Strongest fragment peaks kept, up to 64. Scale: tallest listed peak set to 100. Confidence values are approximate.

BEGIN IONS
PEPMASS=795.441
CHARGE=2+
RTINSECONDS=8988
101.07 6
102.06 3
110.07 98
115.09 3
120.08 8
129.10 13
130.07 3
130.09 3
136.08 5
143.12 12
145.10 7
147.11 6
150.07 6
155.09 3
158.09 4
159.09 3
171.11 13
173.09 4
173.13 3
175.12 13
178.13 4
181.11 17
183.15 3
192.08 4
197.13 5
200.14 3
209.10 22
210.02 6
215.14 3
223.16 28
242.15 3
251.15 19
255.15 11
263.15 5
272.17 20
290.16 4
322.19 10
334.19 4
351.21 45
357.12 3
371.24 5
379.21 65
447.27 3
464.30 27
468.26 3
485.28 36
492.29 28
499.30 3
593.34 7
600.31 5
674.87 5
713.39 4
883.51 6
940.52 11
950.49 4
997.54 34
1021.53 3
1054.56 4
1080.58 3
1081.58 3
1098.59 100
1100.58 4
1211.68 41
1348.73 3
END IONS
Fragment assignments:
175.12 → y1
272.17 → y2
371.24 → y3
485.28 → y4
600.31 → y5
713.39 → y6
883.51 → y8
940.52 → y9
997.54 → y10
1098.59 → y11
1211.68 → y12
1348.73 → y13
674.87 → y13^2+
171.11 → b2
242.15 → b3
379.21 → b4
492.29 → b5
593.34 → b6
158.09 → y1-NH3
255.15 → y2-NH3
468.26 → y4-NH3
1080.58 → y11-H2O
143.12 → a2
351.21 → a4
464.30 → a5
181.11 → AH-CO internal
197.13 → VP internal
209.10 → AH internal
215.14 → IT internal
223.16 → HI-CO internal
251.15 → HI internal
322.19 → LAH internal
110.07 → H immonium
ID: GLAHITGGGLLDNVPR
Assignment confidence: 99%
Other possibilities: none found
Modifications: none
Formula: C69H116N22O21
Theoretical neutral mass: 1588.8685 Da
Backbone bonds with an ion: 13 of 15
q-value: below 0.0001

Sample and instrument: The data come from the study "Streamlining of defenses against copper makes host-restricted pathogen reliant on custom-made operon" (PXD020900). The sample is from Bordetella bronchiseptica. Experimental condition: material: cells; medium: Stainer-Scholte medium. enzyme=trypsin. The data come from Q Exactive.